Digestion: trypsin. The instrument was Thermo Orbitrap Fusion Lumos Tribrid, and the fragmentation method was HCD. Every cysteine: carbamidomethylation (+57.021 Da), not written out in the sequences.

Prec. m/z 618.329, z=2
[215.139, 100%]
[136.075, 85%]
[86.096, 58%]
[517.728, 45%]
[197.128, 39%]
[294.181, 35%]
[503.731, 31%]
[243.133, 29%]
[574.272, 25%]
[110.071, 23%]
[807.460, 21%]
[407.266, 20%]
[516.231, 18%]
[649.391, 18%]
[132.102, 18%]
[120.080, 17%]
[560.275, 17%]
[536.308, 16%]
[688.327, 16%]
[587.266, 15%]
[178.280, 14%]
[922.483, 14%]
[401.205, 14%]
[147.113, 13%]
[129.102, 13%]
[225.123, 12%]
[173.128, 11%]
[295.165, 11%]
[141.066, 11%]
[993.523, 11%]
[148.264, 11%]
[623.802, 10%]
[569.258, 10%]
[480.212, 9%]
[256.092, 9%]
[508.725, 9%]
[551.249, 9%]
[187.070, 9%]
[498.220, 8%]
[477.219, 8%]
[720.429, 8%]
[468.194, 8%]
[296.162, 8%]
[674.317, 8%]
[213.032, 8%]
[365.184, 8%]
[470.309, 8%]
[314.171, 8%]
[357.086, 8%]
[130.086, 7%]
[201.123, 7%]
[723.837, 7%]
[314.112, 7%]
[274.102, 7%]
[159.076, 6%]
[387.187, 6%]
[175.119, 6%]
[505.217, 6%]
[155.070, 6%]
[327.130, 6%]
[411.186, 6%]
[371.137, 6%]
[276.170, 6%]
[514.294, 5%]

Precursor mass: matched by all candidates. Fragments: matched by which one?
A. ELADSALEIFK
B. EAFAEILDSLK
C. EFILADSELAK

Best fit: A
Number of matched b and y ions: 13 for A, 1 for B and 1 for C.

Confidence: very strong, 99%
Peak annotations:
86.10: imm L/I
120.08: imm F
129.10: y(1)-H2O
130.09: y(1)-NH3
141.07: SA-H2O internal
147.11: y(1)
159.08: SA internal
187.07: AD internal
215.14: a(2)
225.12: b(2)-H2O
243.13: b(2)
256.09: ADS-H2O internal
274.10: ADS internal
276.17: y(2)-H2O
294.18: y(2)
296.16: b(3)-H2O
314.17: b(3)
387.19: LADS internal
401.21: SALE internal
407.27: y(3)
411.19: b(4)-H2O
498.22: b(5)-H2O
516.23: b(5)
536.31: y(4)
569.26: b(6)-H2O
587.27: b(6)
649.39: y(5)
720.43: y(6)
807.46: y(7)
922.48: y(8)
993.52: y(9)